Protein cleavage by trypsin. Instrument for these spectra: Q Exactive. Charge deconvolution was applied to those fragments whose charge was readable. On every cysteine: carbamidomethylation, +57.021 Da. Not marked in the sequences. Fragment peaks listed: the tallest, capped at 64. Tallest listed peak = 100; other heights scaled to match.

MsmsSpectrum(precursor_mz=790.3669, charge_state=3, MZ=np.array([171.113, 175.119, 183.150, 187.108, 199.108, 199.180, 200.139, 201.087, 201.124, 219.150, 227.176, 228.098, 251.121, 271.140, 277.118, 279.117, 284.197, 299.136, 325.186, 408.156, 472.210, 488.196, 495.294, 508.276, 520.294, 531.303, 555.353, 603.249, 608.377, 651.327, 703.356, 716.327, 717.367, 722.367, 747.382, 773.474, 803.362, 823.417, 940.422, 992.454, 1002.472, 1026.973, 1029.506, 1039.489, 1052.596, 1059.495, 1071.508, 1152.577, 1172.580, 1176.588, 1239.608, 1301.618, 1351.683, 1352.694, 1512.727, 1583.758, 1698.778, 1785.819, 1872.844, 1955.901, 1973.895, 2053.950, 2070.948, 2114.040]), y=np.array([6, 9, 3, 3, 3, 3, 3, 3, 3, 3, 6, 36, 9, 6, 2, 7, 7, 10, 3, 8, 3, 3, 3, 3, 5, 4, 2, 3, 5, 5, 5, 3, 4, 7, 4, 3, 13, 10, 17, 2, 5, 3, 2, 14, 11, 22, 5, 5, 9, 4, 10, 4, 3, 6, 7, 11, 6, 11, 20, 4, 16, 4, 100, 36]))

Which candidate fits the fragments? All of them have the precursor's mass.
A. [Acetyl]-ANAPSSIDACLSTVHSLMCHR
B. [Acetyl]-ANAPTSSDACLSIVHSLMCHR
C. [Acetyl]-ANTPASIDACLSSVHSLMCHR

[Acetyl]-ANAPTSSDACLSIVHSLMCHR, choice B. Matched b and y ions stand at 12 for A, 20 for B and 11 for C.

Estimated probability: 99%
Peak identities: y1 (175.119) | y3 (472.210) | y4 (603.249) | y5 (716.327) | y6 (803.362) | y7 (940.422) | y8 (1039.489) | y9 (1152.577) | y10 (1239.608) | y11 (1352.694) | y12 (1512.727) | y13 (1583.758) | y14 (1698.778) | y15 (1785.819) | y16 (1872.844) | y17 (1973.895) | y18 (2070.948) | y19++ (1071.508) | b2 (228.098) | b3 (299.136) | y17-H2O (1955.901) | y18-H2O++ (1026.973) | a3 (271.140) | int PT-CO (171.113) | int PT (199.108) | int LS (201.124) | int PTSSD (488.196)